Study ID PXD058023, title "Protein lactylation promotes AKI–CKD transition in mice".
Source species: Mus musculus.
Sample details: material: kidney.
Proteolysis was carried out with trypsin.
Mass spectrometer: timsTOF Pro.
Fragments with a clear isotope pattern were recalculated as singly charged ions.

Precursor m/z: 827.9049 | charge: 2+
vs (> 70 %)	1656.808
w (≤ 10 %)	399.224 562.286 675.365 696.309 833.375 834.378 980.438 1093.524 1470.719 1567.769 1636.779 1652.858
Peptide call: SPK[hydroxyisobutyryl]YIFHNFMER
ID confidence: probable
Other candidates: -
Formula: C77H111N19O20S
Error: -1.3 ppm
Matched intensity: 18%
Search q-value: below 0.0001
Protein's organism: Mus musculus
Observed mass: 1653.795 Da
Ions assigned:
- b(3)+, 399.224
- b(4)+, 562.286
- b(5)+, 675.365
- y(5)+, 696.309
- y(6)+, 833.375
- y(7)+, 980.438
- y(8)+, 1093.524
- y(10)+, 1470.719
- y(11)+, 1567.769